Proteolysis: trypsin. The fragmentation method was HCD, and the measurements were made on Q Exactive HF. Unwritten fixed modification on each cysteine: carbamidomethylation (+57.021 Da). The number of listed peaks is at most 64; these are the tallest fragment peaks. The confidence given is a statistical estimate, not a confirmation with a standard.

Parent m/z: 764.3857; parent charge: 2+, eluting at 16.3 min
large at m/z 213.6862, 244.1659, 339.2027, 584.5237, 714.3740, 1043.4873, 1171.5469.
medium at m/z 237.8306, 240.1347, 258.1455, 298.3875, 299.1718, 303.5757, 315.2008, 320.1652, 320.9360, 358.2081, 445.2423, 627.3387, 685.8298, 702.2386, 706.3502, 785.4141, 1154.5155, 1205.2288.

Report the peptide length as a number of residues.
The peptide is 15 residues long.

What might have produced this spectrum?
VSK[+42.0106]QEEASGGPTAPK, probability 95%; alternatively [+42.0106]-VSKQEEASGGPTAPK, probability 5%
The site of the modification is ambiguous.

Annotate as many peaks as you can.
{"240.1347": "internal SK[+42.0106]-H2O", "244.1659": "y2+", "258.1455": "internal SK[+42.0106]", "299.1718": "internal K[+42.0106]Q", "315.2008": "y3+", "339.2027": "b3-H2O+", "627.3387": "y7+", "706.3502": "y14-NH3++", "714.3740": "y8+", "785.4141": "y9+", "1043.4873": "y11+", "1154.5155": "y12-NH3+", "1171.5469": "y12+"}

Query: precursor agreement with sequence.
Error -0.5 ppm vs. calculated m/z 764.3861.

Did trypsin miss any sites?
None present.

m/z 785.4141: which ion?
m/z 785.4141 is y9+: the last 9 residues (ASGGPTAPK), charge 1+.

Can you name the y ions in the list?
y2, y3, y7, y8, y9, y11 and y12.